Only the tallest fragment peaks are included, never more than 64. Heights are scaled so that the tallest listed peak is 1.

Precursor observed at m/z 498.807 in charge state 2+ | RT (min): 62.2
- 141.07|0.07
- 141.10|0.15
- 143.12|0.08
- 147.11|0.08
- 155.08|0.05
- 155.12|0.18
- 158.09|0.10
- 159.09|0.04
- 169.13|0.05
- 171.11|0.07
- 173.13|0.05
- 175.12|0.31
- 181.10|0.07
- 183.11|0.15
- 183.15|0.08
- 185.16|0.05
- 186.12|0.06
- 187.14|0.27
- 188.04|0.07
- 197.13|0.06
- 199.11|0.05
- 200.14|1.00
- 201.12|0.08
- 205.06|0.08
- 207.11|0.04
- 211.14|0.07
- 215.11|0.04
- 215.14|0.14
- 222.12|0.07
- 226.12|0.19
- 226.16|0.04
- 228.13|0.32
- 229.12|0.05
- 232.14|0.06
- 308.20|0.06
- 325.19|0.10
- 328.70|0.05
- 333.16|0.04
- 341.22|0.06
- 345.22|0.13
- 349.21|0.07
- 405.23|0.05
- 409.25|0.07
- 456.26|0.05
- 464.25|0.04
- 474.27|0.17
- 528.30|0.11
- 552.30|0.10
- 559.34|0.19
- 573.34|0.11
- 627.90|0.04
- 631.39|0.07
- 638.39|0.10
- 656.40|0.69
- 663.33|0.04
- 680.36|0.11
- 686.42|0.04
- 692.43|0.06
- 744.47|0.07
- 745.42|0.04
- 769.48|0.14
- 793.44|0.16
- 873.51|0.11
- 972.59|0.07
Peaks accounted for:
- a2, 200.14
- y6, 656.40
- b2, 228.13
- y5, 559.34
- y7, 769.48
- y6-H2O, 638.39
- y1, 147.11
- y3, 349.21
- internal PPLT, 409.25
- internal IPP, 308.20
- b3, 341.22
- y6++, 328.70
Best candidate: NIIPPLTTK
Reliability: confident, 99%
Competing matches: nothing close
Elemental formula: C46H81N11O13
Explained intensity: 38%
Organism: Equus caballus
Measured neutral mass: 995.599 Da
Order not shown by the fragments: N1-I2, P5-L6
Looks chimeric with: KAPQVSTPTLVEIGRTLGK [z=4] - y6 631.39, y7 744.47, y8 873.51, y9 972.59

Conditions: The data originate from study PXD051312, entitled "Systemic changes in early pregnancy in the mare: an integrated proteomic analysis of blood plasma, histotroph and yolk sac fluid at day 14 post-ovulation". Taxon: Equus caballus. Cleaved with trypsin. How were the ions fragmented? By HCD.